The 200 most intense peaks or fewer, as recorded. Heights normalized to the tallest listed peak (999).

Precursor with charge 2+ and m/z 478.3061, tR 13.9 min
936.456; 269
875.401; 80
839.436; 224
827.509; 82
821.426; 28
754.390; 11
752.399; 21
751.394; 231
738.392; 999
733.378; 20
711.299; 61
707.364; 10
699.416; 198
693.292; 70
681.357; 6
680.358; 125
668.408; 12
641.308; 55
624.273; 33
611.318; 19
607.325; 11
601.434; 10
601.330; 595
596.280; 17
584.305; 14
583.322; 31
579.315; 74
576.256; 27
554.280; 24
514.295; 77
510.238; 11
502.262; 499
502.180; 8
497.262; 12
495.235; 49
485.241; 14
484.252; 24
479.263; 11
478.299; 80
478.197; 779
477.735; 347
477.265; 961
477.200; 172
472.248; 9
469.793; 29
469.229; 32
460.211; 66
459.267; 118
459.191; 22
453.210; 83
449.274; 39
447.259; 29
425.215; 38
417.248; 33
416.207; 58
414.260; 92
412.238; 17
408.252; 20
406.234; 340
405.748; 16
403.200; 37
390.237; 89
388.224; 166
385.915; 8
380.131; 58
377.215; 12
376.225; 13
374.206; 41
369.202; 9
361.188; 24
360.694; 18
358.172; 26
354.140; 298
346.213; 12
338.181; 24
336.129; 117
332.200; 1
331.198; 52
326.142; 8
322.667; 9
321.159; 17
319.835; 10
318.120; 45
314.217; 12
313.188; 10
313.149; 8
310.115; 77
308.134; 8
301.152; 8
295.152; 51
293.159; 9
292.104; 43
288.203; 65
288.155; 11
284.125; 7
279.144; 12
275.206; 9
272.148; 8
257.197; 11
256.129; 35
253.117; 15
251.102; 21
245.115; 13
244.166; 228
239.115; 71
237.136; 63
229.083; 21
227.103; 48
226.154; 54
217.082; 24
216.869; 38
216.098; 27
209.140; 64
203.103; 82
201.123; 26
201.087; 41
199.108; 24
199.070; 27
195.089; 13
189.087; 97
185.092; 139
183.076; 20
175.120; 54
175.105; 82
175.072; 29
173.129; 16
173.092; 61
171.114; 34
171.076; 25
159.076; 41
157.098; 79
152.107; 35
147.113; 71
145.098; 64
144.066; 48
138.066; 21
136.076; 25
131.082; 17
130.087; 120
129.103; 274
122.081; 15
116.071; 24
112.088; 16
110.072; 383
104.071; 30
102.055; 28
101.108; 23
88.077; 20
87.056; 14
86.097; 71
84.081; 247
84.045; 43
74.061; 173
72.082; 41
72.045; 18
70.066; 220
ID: KKGKPELR
Confidence in the match: 90%
Modified residues: none; Monoisotopic mass: 954.5974 Da; Precursor error: +0.2 ppm; Share of listed intensity explained: 11%; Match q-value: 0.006; Protein's organism: Homo sapiens; Residues whose order the peaks leave open: none
Identified fragments:
175.12,y1
288.20,y2
417.25,y3
514.30,y4
699.42,y6
827.51,y7
414.26,y7²⁺
257.20,b2
314.22,b3
668.41,b6
313.19,y5-NH3²⁺
405.75,y7-NH3²⁺
101.11,a1
469.79,precursor-NH3²⁺
70.07,imm. P
84.05,imm. E-H2O
84.08,imm. K-NH3
86.10,imm. L/I
102.06,imm. E
112.09,imm. R-NH3

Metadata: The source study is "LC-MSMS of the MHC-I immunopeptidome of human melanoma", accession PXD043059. In terms of species, the sample is from Homo sapiens. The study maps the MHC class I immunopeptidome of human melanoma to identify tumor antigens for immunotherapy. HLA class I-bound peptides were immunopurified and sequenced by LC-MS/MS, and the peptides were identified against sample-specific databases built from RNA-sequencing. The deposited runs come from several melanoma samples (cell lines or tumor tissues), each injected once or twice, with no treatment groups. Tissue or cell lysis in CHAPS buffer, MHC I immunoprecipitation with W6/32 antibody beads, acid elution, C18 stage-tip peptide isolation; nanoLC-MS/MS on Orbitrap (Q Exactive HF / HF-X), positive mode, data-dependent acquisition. Experimental condition: extract: MHC class I immunoprecipitated peptides. The spectra come from peptides that were not subjected to protease digestion.